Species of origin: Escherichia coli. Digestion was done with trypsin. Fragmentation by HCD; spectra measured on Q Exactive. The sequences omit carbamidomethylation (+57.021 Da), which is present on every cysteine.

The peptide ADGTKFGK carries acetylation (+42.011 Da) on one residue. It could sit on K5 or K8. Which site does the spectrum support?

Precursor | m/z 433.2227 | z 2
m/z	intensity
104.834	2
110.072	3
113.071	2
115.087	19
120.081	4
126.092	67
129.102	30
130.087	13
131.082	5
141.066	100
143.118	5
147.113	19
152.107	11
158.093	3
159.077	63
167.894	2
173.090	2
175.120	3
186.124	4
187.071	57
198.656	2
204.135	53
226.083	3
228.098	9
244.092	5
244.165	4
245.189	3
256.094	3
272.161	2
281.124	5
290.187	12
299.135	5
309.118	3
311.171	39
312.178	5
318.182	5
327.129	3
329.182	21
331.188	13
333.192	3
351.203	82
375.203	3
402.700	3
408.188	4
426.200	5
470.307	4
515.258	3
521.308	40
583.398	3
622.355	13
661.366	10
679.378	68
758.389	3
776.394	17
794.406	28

The modification resides on K5; written in full, ADGTK(+42.01)FGK. There is a fit between y1 at 147.113, y2 at 204.135 and y3 at 351.203 and K5, and none between y1 at 147.113, y2 at 204.135 and y3 at 351.203 and K8.

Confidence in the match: 0.90
Peak annotations: 120.081: immonium F, 126.092: immonium K(ac)-NH3, 129.102: y1-H2O, 130.087: y1-NH3, 143.118: immonium K(ac), 147.113: y1, 159.077: a2, 186.124: y2-H2O, 187.071: b2, 204.135: y2, 226.083: b3-H2O, 244.092: b3, 244.165: int. TK(+42.01)-CO, 272.161: int. TK(+42.01), 290.187: int. K(+42.01)F-CO, 311.171: int. GTK(+42.01)-H2O, 318.182: int. K(+42.01)F, 327.129: b4-H2O, 329.182: int. GTK(+42.01), 331.188: y6-H2O²⁺, 333.192: y3-H2O, 351.203: y3, 375.203: int. K(+42.01)FG, 521.308: y4, 622.355: y5, 661.366: y6-H2O, 679.378: y6, 776.394: y7-H2O, 794.406: y7